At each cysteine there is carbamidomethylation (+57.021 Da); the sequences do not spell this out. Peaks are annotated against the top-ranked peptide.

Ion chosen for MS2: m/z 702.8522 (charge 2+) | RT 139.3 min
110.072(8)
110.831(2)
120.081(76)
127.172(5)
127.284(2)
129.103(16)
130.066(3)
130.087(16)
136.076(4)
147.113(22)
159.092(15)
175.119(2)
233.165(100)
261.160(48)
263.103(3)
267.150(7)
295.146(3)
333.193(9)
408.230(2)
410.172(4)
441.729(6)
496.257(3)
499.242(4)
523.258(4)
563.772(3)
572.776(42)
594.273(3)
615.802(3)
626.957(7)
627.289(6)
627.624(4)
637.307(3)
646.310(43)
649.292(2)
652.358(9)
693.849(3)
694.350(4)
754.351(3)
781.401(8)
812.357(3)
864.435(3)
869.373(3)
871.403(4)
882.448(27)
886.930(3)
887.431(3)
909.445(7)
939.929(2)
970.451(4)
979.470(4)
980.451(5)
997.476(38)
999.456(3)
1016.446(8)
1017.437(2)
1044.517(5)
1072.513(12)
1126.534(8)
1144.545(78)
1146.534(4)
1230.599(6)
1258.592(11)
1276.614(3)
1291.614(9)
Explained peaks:
147.113 y1
333.193 y2
496.257 y3
652.358 y4
781.401 y5
882.448 y6
441.729 y6++
997.476 y7
499.242 y7++
1144.545 y8
572.776 y8++
1291.614 y9
646.310 y9++
261.160 b2
408.230 b3
523.258 b4
909.445 b7
1072.513 b8
1258.592 b9
129.103 y1-H2O
130.087 y1-NH3
864.435 y6-H2O
979.470 y7-H2O
980.451 y7-NH3
1126.534 y8-H2O
563.772 y8-H2O++
637.307 y9-H2O++
233.165 a2
1044.517 a8
1230.599 a9
693.849 parent-H2O++
263.103 internal-FD
267.150 internal-FF-CO
295.146 internal-FF
410.172 internal-FFD
120.081 immonium F
136.076 immonium Y
159.092 immonium W
694.350 parent-H2O++ isotope
Hits: {"LFFDTERYWK": "very strong"}
PTMs: none
Precursor error: +1.8 ppm
Matched intensity: 88%
Backbone bonds with an ion: 9 of 9
Taxon: Mus musculus
Observed mass: 1403.690 Da

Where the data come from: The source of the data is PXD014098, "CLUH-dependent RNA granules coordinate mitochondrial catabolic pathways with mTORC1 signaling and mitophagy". Species sampled: Mus musculus. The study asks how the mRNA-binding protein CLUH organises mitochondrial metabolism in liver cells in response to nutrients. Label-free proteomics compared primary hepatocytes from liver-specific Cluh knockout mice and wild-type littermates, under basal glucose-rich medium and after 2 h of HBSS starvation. Sample conditions: material: primary hepatocytes; genotype: liver-specific Cluh knockout. The protease used was trypsin. MS2 spectra: HCD, acquired on Q Exactive.